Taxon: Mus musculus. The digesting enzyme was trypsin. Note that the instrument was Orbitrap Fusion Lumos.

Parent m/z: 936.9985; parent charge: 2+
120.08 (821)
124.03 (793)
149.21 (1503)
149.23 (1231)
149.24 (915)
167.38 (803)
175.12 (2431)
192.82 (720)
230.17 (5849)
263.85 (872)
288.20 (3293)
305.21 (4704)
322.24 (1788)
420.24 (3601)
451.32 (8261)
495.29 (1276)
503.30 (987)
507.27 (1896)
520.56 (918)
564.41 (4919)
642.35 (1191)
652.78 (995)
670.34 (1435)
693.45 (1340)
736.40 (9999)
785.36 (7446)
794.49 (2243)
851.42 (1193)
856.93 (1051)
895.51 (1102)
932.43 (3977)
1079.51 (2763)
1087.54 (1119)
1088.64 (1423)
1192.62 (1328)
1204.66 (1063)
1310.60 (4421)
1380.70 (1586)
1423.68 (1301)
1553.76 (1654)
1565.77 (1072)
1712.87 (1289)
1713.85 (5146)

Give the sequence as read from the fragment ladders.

The precursor has m/z 936.9985 and charge 2+, which gives a neutral mass of 1871.982 Da.

With water plus a proton (19.018) as the starting point, the y ladder from the C-terminus reads:
y1 451.32: +432.30 = K(+304.21)
y2 564.41: +113.09 = L/I
y3 693.45: +129.04 = E
y4 794.49: +101.04 = T
y6 1088.64: +294.15 = a gap consistent with F + F
Remainder from the last y ion to MH+: 784.35 = unidentified residues

b series read N-terminus first; origin at a proton (1.007):
b1 420.24: +419.23 = D with the terminal +304.21
b2 507.27: +87.03 = S
b3 670.34: +163.07 = Y
b4 785.36: +115.02 = D
b5 932.43: +147.07 = F

Given the precursor mass, the b ion at 932.43 and the y ion at 794.49 break bonds that are 147.08 apart: F

The matched peptide is (tmtpro)-DSYDFFTEIK(tmtpro), calculated mass 1871.980 Da. The mass differences alone cannot distinguish L from I.

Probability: 99%
Fragment annotation: 451.32 -> y1, 785.36 -> b4, 564.41 -> y2, 305.21 -> whole tag, 932.43 -> b5, 420.24 -> b1, 794.49 -> y4, 507.27 -> b2, 670.34 -> b3, 1088.64 -> y6, 693.45 -> y3, 642.35 -> a3, 120.08 -> imm F